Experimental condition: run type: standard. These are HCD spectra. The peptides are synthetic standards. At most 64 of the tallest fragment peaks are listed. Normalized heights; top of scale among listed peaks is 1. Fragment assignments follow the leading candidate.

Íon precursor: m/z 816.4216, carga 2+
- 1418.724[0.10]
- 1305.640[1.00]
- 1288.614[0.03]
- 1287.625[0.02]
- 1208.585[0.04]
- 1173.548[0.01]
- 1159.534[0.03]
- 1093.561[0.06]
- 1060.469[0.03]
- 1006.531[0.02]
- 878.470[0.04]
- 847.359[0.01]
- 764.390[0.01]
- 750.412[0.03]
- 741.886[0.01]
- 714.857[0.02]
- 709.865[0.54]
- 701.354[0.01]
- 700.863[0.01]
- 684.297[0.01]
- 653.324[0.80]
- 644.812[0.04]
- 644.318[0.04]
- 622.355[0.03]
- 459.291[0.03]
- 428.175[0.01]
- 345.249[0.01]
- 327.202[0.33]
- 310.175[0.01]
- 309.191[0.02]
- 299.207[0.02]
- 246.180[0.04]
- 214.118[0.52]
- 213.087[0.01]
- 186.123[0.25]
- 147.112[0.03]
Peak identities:
147.112,y(1)
186.123,a(2)
213.087,internal PD
214.118,b(2)
246.180,y(2)
299.207,a(3)
309.191,b(3)-H2O
310.175,b(3)-NH3
327.202,b(3)
345.249,y(3)
428.175,internal PDSQ
459.291,y(4)
622.355,y(5)
644.318,y(11)-H2O^2
644.812,y(11)-NH3^2
653.324,y(11)^2
684.297,internal PDSQQQ
700.863,y(12)-H2O^2
701.354,y(12)-NH3^2
709.865,y(12)^2
750.412,y(6)
878.470,y(7)
1006.531,y(8)
1093.561,y(9)
1173.548,b(10)
1208.585,y(10)
1287.625,y(11)-H2O
1288.614,y(11)-NH3
1305.640,y(11)
1418.724,y(12)
Shortlist:
#1 NVLPDSQQQYNVVK (99%)
Cleavages seen: 12 of 13